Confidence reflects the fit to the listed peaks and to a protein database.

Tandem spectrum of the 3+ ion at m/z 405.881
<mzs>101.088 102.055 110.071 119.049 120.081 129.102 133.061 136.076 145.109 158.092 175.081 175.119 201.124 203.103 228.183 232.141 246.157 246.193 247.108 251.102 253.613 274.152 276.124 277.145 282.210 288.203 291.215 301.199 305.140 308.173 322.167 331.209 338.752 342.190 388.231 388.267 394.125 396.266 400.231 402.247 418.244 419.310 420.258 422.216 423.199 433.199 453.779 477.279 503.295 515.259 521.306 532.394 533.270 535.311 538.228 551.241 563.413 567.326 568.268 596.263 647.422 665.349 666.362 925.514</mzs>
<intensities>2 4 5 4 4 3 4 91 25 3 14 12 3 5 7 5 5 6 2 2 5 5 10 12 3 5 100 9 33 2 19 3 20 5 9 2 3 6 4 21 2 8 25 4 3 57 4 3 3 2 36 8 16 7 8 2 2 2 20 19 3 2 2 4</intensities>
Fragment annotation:
- y1 +K(itraq4), 291.215
- y2 +E, 420.258
- y3 +T, 521.306
- b1 +(itraq4)-C(cam), 305.140
- b2 +Q, 433.199
- b3 +Y, 596.263
- y2-H2O, 402.247
- y3-H2O, 503.295
- a1, 277.145
- a3, 568.268
- internal VT, 201.124
- Imm-E, 102.055
- Imm-Y, 136.076
- cleaved tag, 145.109
Proposed sequence: (itraq4)-C(cam)QYVTEK(itraq4), probability 99%
Modifications: an iTRAQ 4-plex tag on the N-terminus, carbamidomethylation on C1 and an iTRAQ 4-plex tag on K7
Elemental formula: C47[13C]6H86N12[15N]2O16S
Theoretical neutral mass: 1214.6209 Da
Intensity explained: 62%
Cleavages seen: 6 of 6
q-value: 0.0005
Precursor neutral mass: 1214.621 Da
Stretches of unproven order: none

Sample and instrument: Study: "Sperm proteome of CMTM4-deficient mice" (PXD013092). Sample from Mus musculus. Conditions of this sample: material: sperm; itraq mix: Cmtm4 knockout and wild type. Cleavage enzyme: trypsin. The measurements were made on Q Exactive.